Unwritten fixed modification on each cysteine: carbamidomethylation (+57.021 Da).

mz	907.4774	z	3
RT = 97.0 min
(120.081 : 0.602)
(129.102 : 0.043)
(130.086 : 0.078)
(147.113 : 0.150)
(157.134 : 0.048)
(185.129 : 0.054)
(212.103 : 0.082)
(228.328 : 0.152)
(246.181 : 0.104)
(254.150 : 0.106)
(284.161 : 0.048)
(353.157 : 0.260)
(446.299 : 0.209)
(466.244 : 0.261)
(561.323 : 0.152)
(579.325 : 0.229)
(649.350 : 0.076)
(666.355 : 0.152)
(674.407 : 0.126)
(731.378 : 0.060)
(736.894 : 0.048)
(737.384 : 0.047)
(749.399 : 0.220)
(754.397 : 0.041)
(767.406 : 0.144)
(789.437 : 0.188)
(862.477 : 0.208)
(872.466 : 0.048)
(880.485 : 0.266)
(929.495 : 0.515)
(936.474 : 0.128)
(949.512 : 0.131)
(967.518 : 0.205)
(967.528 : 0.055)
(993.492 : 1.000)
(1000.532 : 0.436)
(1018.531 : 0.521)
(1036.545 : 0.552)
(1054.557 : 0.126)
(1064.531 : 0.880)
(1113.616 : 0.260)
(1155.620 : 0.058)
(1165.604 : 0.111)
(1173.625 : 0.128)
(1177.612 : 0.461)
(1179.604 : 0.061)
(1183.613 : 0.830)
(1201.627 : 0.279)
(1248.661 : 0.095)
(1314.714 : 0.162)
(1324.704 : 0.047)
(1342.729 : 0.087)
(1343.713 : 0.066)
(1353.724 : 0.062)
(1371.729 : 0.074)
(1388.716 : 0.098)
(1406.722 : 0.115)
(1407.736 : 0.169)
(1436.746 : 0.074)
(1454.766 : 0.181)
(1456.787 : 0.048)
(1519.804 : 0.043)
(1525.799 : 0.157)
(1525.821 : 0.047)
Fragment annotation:
147.113: y(1)
246.181: y(2)
446.299: y(4)
561.323: y(5)
674.407: y(6)
789.437: y(7)
936.474: y(8)
993.492: y(9)
1064.531: y(10)
1177.612: y(11)
1248.661: y(12)
1406.722: y(14)
1519.804: y(15)
353.157: b(3)
466.244: b(4)
579.325: b(5)
666.355: b(6)
767.406: b(7)
880.485: b(8)
967.518: b(9)
1054.557: b(10)
1201.627: b(11)
1314.714: b(12)
1371.729: b(13)
736.894: b(14)²⁺
129.102: y(1)-H2O
130.086: y(1)-NH3
929.495: y(9)-CH4SO
1000.532: y(10)-CH4SO
1113.616: y(11)-CH4SO
1342.729: y(14)-CH4SO
1388.716: y(14)-H2O
749.399: b(7)-H2O
862.477: b(8)-H2O
949.512: b(9)-H2O
1036.545: b(10)-H2O
1183.613: b(11)-H2O
649.350: b(12)-NH3²⁺
1353.724: b(13)-H2O
1454.766: b(14)-H2O
1525.799: b(15)-H2O
1173.625: a(11)
157.134: AL-CO internal
185.129: AL internal
120.081: immonium F
1407.736: y(14) 13C
Candidate sequences:
1. TNHILSTLSSFLGTALAGM(+15.99)DLDSLVK 99%
Molecular formula: C119H198N30O40S
Calculated mass: 2719.4102 Da
Precursor mass error: +0.1 ppm
Explained intensity: 87%
Residues whose order the peaks leave open: T1-H3, S23-L24

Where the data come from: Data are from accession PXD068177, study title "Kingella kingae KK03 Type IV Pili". Derived from Kingella kingae PYKK081. Proteomic identification of proteins in purified type IV pili from wild-type Kingella kingae strain KK03, used to find the minor pilins that make up the pilus. A single pilus preparation was analysed; the rest of the study used genetics, adherence, motility and transformation assays. Experimental condition: strain: KK03; genotype: wild type; material: purified type IV pili; medium: chocolate agar. Proteolytic enzyme: trypsin. Source instrument: Orbitrap Exploris 480.